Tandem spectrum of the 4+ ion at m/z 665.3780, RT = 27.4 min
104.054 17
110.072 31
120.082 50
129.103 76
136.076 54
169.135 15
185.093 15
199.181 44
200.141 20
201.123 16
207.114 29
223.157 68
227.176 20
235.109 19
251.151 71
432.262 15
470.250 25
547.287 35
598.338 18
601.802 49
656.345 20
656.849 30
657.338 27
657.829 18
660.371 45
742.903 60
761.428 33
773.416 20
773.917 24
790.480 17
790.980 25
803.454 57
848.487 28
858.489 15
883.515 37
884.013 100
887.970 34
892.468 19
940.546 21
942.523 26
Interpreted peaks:
Imm-H: 110.07
Imm-F: 120.08
a2: 223.16
b2: 251.15
y4: 470.25
y5: 598.34
y13++: 742.90
y22+++: 803.45
y7: 858.49
y8-NH3: 940.55
y17++: 942.52
Interpretation: HLPVQSISLAKPSLDDVFLKHTGR
Assignment confidence: fairly high
Modifications: none
Explained intensity: 33%
Backbone bonds with an ion: 6 of 23
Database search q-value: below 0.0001
Protein match: ABC transporter (DEACI_1023, A0A8S0X3U3)
Protein positions: 295-318
Measured neutral mass: 2657.483 Da
Stretches of unproven order: H1-L2, P3-I7, S8-K11, P12-V17, F18-L19, H21-R24

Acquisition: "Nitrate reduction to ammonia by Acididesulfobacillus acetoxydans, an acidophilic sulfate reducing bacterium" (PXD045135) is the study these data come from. The sample comes from Acididesulfobacillus acetoxydans. Sample details: strain: DSM 29876; material: cells; medium: anoxic basal medium with glycerol and yeast extract; time: mid-exponential phase; treatment: sulfate as electron acceptor (20 mM sulfate). Protease: trypsin. The instrument in this experiment was Orbitrap Exploris 480; ions were fragmented by HCD.